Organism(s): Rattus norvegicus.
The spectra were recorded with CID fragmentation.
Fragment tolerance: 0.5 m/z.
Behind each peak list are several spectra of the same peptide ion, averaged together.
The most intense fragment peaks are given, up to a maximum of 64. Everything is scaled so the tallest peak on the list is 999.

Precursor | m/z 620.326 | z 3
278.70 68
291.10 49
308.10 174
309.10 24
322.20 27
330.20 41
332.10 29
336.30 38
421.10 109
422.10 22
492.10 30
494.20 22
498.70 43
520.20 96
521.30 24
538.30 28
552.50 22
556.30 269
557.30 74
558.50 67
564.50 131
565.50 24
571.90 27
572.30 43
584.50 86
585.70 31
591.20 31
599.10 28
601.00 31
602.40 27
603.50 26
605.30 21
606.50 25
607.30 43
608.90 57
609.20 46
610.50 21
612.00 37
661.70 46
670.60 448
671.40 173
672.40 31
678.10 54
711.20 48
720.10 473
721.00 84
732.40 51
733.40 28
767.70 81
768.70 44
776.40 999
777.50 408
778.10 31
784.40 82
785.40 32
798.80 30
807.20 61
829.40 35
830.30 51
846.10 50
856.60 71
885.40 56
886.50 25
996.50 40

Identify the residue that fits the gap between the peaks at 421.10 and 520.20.
A gap of 99.10 fits valine (V), residue mass 99.07.

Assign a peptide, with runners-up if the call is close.
- FC[+57.0215]LVVLNQTLDPHFR | 99%

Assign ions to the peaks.
- y2 +FR, 322.20
- y4 +PH, 556.30
- y6 +LD, 784.40
- y7 +T, 885.40
- y9²⁺ +NQ, 564.50
- y11²⁺ +VL, 670.60
- y12²⁺ +V, 720.10
- y13²⁺ +L, 776.40
- b2 +FC[+57.0215], 308.10
- b3 +L, 421.10
- b4 +V, 520.20
- b6 +VL, 732.40
- y13-H2O²⁺, 767.70
- b3+i, 422.10
- b4+i, 521.30
- y4+i, 557.30
- b6+i, 733.40
- y6+i, 785.40
- y7+i, 886.50

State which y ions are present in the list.
y2, y4, y6, y7, y9, y11, y12 and y13.

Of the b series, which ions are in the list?
b2, b3, b4 and b6.

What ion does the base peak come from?
At m/z 776.40 the ion is y13²⁺, which denotes the last 13 residues (LVVLNQTLDPHFR), charge 2+.